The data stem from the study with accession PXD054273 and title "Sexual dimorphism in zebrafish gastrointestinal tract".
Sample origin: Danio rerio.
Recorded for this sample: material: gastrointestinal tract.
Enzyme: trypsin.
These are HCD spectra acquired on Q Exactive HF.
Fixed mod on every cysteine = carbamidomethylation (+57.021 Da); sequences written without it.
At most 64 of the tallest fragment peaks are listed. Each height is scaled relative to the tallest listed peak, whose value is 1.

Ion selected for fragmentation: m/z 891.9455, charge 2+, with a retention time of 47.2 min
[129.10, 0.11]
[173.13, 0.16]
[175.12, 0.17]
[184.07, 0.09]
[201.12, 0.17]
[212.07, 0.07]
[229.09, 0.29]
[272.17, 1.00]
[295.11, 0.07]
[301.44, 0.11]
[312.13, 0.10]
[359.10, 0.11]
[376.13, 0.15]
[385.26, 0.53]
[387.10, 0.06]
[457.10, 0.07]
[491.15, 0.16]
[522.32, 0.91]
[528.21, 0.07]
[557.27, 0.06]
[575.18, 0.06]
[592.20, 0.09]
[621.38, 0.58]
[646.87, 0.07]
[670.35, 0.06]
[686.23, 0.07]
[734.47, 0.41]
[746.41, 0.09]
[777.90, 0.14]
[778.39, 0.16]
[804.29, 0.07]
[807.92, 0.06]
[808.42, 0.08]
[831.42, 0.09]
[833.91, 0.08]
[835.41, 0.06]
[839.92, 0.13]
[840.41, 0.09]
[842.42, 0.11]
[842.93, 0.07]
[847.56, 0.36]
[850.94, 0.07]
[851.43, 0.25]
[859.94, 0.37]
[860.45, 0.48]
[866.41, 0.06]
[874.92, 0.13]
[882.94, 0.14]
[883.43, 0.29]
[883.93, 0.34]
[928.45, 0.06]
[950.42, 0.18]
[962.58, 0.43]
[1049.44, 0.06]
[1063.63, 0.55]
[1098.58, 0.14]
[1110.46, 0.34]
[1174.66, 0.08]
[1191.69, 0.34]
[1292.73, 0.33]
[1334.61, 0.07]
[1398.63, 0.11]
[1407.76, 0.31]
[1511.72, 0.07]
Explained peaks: 175.12 [y1 +R], 272.17 [y2 +P], 385.26 [y3 +L], 522.32 [y4 +H], 621.38 [y5 +V], 734.47 [y6 +I], 847.56 [y7 +I], 962.58 [y8 +D], 1063.63 [y9 +T], 1191.69 [y10 +Q], 1292.73 [y11 +T], 646.87 [y11 2+], 1407.76 [y12 +D], 777.90 [y13 2+ +M[+15.9949]], 229.09 [b2 +NN], 376.13 [b3 +M[+15.9949]], 491.15 [b4 +D], 592.20 [b5 +T], 1398.63 [b12], 1511.72 [b13 +L], 1174.66 [y10-NH3], 212.07 [b2-NH3], 312.13 [b3-CH4SO], 359.10 [b3-NH3], 575.18 [b5-NH3], 804.29 [b7-NH3], 859.94 [prec-CH4SO 2+], 882.94 [prec-H2O 2+], 883.43 [prec-NH3 2+], 778.39 [y13 2+ iso1], 860.45 [prec-CH4SO 2+ iso1], 883.93 [prec-NH3 2+ iso1]
Putative peptide: NNM[+15.9949]DTQTDIIVHLPR
Posterior probability: 0.99
Mods: oxidation on M3
Elemental formula: C74H123N23O26S
Theoretical neutral mass: 1781.8730 Da
Bond coverage: 13 of 14
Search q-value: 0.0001
Protein match: Leukocyte elastase inhibitor isoform X1 (serpinb1, A0AC58I2K6)
Location: 262-276
Species: Danio rerio
Order not shown by the fragments: none